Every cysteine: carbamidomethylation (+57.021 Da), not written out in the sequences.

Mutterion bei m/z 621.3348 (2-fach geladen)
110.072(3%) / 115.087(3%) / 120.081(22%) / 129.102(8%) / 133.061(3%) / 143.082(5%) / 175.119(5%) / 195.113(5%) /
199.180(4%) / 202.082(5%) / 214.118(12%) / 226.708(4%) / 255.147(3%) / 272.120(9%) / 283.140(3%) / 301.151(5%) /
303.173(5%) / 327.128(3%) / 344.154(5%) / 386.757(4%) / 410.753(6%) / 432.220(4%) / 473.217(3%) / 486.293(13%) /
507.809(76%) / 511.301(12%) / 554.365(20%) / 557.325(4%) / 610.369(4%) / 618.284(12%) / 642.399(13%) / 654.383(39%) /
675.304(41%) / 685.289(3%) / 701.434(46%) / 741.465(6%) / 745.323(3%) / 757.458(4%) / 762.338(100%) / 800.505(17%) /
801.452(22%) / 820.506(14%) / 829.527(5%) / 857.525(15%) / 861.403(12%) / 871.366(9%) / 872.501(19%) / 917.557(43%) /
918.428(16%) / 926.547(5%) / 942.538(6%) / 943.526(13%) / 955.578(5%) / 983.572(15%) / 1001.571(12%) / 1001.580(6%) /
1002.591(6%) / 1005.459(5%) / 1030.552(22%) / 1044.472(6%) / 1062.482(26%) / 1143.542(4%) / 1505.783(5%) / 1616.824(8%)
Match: ITVPRGADEQR
Conf.: 0.90
Close rivals: none
PTMs: none | Taxon: Homo sapiens | Stretches of unproven order: I1-R5, A7-D8, E9-Q10
What each peak is: 175.12 (y1), 432.22 (y3), 618.28 (y5), 675.30 (y6)

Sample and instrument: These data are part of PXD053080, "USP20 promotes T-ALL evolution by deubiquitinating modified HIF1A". Species sampled: Homo sapiens. The proteins had been digested by trypsin. The experiment used Orbitrap Exploris 480 as its mass spectrometer. Fragment peaks have been charge-reduced to 1+ wherever their charge could be determined.